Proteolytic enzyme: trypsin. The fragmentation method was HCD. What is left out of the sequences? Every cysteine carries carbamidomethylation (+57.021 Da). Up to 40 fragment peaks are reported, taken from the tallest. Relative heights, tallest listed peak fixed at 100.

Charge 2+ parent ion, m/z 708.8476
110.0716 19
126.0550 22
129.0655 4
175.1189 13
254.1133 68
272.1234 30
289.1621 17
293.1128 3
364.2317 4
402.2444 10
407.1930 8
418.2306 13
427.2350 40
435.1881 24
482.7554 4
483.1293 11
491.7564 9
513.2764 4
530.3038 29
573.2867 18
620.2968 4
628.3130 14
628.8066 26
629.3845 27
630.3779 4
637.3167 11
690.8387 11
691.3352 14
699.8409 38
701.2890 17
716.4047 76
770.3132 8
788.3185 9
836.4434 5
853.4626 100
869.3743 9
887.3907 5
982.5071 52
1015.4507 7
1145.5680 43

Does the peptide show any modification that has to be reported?
Yes, the following: acetylation on the N-terminus.

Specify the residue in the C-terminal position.
That is arginine (R).

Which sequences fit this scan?
(ac)-TQYEHSVQINR (99%)

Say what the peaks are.
110.07 [H immonium], 175.12 [y1], 254.11 [b2-H2O], 272.12 [b2], 289.16 [y2], 293.11 [internal-YE], 402.24 [y3], 407.19 [a3], 418.23 [y7-H2O^2], 427.24 [y7^2], 435.19 [b3], 482.76 [y8-H2O^2], 491.76 [y8^2], 513.28 [y4-NH3], 530.30 [y4], 573.29 [y9^2], 628.31 [y10-H2O^2], 628.81 [y10-NH3^2], 637.32 [y10^2], 699.84 [parent-H2O^2], 701.29 [b5], 716.40 [y6], 770.31 [b6-H2O], 788.32 [b6], 836.44 [y7-NH3], 853.46 [y7], 869.37 [b7-H2O], 887.39 [b7], 982.51 [y8], 1015.45 [b8], 1145.57 [y9]